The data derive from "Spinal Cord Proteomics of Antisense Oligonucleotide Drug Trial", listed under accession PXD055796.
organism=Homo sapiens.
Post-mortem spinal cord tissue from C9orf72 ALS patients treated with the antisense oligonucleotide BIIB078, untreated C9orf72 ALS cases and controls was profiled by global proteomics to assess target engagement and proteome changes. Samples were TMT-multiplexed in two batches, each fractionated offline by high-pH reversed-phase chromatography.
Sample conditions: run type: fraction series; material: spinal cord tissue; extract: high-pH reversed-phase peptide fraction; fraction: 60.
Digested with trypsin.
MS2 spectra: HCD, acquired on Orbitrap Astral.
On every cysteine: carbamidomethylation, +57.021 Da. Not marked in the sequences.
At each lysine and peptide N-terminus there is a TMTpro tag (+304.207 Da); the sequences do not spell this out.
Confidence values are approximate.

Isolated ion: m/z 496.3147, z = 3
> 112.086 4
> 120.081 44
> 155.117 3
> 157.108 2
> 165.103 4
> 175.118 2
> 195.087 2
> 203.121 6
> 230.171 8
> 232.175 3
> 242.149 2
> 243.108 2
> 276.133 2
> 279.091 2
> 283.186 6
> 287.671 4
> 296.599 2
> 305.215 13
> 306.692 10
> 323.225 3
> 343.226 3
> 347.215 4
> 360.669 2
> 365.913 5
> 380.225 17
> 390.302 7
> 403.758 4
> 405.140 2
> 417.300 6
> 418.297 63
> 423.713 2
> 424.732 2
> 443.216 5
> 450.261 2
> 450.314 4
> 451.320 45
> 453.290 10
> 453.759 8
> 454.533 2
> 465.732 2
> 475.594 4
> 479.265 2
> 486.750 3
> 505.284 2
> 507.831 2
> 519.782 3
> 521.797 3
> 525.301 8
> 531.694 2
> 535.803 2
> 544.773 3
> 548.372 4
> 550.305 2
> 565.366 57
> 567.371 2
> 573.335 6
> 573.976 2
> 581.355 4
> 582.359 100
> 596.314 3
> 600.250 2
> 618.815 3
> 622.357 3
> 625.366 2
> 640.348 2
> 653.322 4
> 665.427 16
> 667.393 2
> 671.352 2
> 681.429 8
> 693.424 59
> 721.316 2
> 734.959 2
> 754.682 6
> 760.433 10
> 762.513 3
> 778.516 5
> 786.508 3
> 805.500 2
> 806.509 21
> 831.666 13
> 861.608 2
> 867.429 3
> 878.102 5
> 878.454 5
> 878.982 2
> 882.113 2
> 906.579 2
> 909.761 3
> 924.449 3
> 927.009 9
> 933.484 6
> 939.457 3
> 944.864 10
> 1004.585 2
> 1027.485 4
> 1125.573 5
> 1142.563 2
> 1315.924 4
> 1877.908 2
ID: LFQLVMK
Estimated confidence: 99%
Could also be: none close
PTMs: only the fixed ones
Formula: C58[13C]14H121N11[15N]4O15S
Monoisotopic mass: 1485.9238 Da
Precursor mass error: -1.1 ppm
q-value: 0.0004
Neutral mass: 1485.922 Da
Order not shown by the fragments: none
Fragment matches:
* 120.081 = F immonium
* 242.149 = internal-QL
* 276.133 = internal-FQ
* 305.215 = intact tag
* 390.302 = a1
* 418.297 = b1
* 451.320 = y1
* 565.366 = b2
* 582.359 = y2
* 665.427 = a3
* 681.429 = y3
* 693.424 = b3
* 778.516 = a4
* 806.509 = b4